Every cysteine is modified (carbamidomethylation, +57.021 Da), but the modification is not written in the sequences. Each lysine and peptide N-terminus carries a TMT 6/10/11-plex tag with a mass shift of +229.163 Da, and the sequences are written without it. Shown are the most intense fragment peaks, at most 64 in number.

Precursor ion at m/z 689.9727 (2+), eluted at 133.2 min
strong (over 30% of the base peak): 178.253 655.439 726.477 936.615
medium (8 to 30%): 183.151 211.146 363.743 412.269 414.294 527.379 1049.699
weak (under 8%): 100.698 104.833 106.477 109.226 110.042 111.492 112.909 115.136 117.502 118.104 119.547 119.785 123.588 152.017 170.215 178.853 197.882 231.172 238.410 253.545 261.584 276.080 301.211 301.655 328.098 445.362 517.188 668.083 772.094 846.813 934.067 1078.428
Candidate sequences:
#1 ALLQAPLIVVL 99%
PTMs: only the fixed ones
Mass error: +10.6 ppm
Cleavages seen: 8 of 10
Residues whose order the peaks leave open: P6-L7, V10-L11
Fragment annotation:
231.172: y(2) +VL
301.211: b(1) +A
414.294: b(2) +L
527.379: b(3) +L
655.439: b(4) +Q
726.477: b(5) +A
936.615: b(7) +PL
1049.699: b(8) +I
183.151: int(PL-28)
211.146: int(PL)

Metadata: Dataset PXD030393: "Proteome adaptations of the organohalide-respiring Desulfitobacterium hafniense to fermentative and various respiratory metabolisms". Sample source (organism): Desulfitobacterium hafniense DCB-2. Sample details: strain: DCB-2; material: cells; extract: OFF-Gel peptide fraction; fraction: 07. Digest: trypsin. Setup: Orbitrap Fusion Lumos, HCD.